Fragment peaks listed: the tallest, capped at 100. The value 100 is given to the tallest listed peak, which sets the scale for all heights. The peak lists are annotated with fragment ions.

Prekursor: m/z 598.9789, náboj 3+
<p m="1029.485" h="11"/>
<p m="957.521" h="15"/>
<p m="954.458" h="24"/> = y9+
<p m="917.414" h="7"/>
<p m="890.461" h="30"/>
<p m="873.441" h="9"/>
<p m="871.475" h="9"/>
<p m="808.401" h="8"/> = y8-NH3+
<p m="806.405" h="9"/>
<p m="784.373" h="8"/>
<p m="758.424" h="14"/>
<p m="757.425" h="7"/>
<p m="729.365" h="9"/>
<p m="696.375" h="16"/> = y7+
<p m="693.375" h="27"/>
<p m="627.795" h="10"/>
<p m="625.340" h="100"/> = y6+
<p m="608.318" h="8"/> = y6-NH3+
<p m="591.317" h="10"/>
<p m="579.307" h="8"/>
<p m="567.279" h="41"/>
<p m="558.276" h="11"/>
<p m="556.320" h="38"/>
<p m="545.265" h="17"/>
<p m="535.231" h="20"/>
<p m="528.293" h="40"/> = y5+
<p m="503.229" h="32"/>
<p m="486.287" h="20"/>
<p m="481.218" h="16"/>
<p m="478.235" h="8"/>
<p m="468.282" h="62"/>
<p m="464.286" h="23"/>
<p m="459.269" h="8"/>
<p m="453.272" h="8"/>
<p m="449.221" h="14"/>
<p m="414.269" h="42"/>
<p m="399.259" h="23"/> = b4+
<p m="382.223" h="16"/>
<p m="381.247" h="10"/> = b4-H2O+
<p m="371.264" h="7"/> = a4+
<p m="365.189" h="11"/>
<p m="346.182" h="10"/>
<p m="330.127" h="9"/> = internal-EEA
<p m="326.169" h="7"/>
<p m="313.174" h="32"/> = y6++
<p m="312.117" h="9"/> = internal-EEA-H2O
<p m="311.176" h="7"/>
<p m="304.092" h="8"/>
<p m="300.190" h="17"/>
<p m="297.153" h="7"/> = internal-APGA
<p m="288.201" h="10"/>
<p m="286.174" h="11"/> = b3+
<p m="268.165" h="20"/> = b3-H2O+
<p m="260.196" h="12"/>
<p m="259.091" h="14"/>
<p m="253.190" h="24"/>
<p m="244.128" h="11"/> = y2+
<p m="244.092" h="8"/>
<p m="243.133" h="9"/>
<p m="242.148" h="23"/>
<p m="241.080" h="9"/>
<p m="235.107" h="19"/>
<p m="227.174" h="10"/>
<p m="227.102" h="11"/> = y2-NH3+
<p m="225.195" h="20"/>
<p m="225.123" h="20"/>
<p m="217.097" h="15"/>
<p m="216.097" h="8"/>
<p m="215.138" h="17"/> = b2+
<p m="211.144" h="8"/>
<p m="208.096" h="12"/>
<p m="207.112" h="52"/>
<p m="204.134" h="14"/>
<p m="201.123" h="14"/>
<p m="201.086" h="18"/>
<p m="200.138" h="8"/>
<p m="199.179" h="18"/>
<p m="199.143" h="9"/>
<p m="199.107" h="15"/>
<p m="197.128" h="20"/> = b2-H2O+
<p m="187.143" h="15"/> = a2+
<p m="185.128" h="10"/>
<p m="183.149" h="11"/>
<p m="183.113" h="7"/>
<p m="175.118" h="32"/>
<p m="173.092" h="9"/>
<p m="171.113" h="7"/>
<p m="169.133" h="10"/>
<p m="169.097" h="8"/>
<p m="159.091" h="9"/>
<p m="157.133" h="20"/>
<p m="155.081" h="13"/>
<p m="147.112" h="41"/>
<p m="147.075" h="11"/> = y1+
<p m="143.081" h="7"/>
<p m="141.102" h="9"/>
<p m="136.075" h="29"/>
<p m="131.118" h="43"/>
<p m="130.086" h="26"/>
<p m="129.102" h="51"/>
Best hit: LTAIIEEAEEAPGARPQ
Confidence: 99%
Mods: none | Chemical formula: C77H127N21O28 | Error: -0.6 ppm | Bond coverage: 9 of 16 | Taxon: Homo sapiens | Measured neutral mass: 1793.915 Da

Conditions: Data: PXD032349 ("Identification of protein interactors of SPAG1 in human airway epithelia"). Material from Homo sapiens was analysed. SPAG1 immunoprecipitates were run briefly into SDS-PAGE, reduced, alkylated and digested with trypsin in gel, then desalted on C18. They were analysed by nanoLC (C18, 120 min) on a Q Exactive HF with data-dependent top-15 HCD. The digest was prepared with trypsin. The mass spectrometer used was Q Exactive HF, with HCD as the fragmentation method.